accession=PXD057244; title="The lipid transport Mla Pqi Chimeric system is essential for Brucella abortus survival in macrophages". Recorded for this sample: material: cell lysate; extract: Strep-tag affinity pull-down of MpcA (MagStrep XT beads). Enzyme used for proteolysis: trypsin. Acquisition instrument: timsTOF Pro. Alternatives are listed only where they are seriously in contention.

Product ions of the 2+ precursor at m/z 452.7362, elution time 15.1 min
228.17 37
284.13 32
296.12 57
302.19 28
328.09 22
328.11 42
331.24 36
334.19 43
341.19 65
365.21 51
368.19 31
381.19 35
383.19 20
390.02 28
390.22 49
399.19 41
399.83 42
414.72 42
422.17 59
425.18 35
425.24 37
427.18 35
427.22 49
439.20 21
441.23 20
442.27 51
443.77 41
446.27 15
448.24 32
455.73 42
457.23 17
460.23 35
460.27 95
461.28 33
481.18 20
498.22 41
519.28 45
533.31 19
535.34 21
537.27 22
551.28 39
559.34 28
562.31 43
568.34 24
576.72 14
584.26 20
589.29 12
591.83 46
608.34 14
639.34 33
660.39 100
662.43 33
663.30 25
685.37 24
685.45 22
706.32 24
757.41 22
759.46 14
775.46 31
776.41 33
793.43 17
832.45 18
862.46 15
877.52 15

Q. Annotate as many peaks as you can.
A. {"328.11": "b3-H2O", "331.24": "y3", "427.18": "b4-H2O", "442.27": "y4-H2O", "460.27": "y4", "559.34": "y5", "660.39": "y6", "757.41": "y7-H2O"}

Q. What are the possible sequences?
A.
1) EDTVEIAK - almost certain

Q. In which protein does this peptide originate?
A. Translation initiation factor IF-3 (infC, P0A3L0), residues 152 to 159.